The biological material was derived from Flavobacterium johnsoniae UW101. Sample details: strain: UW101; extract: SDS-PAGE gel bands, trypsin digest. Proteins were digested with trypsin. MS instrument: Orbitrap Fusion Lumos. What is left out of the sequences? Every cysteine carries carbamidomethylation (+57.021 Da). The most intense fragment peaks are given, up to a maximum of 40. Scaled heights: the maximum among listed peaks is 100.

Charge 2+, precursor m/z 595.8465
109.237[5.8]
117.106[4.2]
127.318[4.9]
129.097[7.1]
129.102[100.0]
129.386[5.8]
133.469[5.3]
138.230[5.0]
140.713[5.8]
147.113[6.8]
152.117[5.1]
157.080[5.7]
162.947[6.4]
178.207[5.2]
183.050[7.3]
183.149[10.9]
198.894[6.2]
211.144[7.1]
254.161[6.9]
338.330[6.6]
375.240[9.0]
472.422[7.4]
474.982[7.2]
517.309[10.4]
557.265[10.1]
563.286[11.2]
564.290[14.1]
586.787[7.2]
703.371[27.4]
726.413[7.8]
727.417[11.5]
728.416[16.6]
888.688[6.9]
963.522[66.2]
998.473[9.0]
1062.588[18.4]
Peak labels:
y1 +K 147.113
y5 517.309
y7 +AD 703.371
y9 +FI 963.522
y10 +V 1062.588
b3 +KVF 375.240
y1-18 129.102
b2-17 211.144
Best match: KVFIADNGKAK 0.99
PTMs: none
Formula: C54H91N15O15
Precursor error: -2.9 ppm
Bond coverage: 6 of 10
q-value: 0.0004
Protein match: Efflux transporter, RND family, MFP subunit (Fjoh_2939, A5FFQ8)
Protein's organism: Flavobacterium johnsoniae
Neutral mass: 1189.678 Da
Residues whose order the peaks leave open: A5-D6, N7-A10